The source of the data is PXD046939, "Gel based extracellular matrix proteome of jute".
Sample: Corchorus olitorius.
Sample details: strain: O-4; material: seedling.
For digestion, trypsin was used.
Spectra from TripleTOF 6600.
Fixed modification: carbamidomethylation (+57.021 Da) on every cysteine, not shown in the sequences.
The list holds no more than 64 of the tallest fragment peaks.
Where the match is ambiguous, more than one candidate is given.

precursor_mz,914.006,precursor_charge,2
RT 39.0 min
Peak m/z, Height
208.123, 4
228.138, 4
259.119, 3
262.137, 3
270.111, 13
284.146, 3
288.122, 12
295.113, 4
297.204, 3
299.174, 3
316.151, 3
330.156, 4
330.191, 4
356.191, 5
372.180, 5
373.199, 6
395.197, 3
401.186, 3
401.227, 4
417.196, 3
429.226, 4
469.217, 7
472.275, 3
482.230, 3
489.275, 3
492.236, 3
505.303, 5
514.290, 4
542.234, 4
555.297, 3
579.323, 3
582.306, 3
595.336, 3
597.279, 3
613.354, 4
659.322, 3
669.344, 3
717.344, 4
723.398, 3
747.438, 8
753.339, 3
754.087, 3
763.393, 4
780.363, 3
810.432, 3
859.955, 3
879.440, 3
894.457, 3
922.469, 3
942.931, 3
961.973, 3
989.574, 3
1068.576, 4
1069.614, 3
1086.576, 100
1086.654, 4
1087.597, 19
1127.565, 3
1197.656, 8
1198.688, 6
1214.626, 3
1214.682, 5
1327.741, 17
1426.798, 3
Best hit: ASEIVLQPIEEISGTIK
Estimated confidence: 99%
PTMs: none; Molecular formula: C81H139N19O28; Explained intensity: 59%; Backbone bonds with an ion: 8 of 16; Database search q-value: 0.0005; Protein match: 3-phosphoshikimate 1-carboxyvinyltransferase (COLO4_12529, A0A1R3K0M4); Residues: 81-97; Taxon: Corchorus olitorius; Neutral mass: 1825.997 Da; Residues the ladder does not order: A1-E3, I9-E10, E11-I12, S13-K17
Fragment matches: 1086.576: y10 | 1087.597: y10 13C | 1327.741: y12 | 270.111: b3-H2O | 288.122: b3 | 1197.656: y11-NH3 | 747.438: y7 | 372.180: int IEE | 505.303: y5 | 1214.682: y11 | 1068.576: y10-H2O | 401.227: y4-NH3 | 613.354: b6 | 669.344: int PIEEIS | 1426.798: y13 | 1069.614: y10-NH3 | 595.336: b6-H2O | 989.574: y9 | 723.398: b7-H2O